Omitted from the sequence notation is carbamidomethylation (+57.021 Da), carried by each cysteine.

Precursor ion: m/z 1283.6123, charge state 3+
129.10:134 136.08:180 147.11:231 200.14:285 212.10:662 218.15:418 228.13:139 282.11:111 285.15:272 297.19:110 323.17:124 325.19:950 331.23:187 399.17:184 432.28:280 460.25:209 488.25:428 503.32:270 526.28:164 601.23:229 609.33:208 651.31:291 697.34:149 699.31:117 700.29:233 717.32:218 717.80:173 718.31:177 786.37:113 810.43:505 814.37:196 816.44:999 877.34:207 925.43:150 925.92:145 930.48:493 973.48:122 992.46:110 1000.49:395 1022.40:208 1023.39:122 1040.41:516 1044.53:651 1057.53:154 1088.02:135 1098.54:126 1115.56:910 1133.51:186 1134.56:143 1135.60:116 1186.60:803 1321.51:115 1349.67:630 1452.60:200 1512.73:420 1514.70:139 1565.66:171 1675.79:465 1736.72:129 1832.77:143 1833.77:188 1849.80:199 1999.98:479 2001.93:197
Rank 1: QVGMSDVCYPDSLIGNIPNIYYYAANNPSEATIAK
Estimated probability: 99%
Mods: only the fixed ones
Bonds covered: 19 of 34
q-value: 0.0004
Precursor neutral mass: 3847.815 Da
Fragment matches: 129.10 y1-H2O, 136.08 imm Y, 147.11 y1, 200.14 a2, 212.10 int(PN), 218.15 y2, 228.13 b2, 285.15 b3, 325.19 int(NIP), 331.23 y3, 399.17 b4-NH3, 432.28 y4, 488.25 int(PNIY), 503.32 y5, 526.28 int(PDSLI), 601.23 b6-NH3, 651.31 int(PNIYY), 699.31 b7-H2O, 700.29 b7-NH3, 717.32 b7, 816.44 y8, 930.48 y9, 1000.49 y18 2+, 1022.40 b9-H2O, 1023.39 b9-NH3, 1040.41 b9, 1044.53 y10, 1098.54 y11-NH3, 1115.56 y11, 1186.60 y12, 1321.51 b12-H2O, 1349.67 y13, 1452.60 b13, 1512.73 y14, 1675.79 y15

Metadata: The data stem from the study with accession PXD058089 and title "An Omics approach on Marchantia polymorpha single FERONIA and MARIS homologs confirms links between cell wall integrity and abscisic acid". The sample is from Marchantia polymorpha. Recorded for this sample: run type: fraction series; material: thallus with rhizoids; pooled conditions: Tak-1, Tak-2, Mpfer-1, Mpmri-1; extract: strong cation exchange fractionation; fraction: SCX fraction 5. Cleaved with trypsin. Note that the data were acquired on Q Exactive Plus with HCD fragmentation.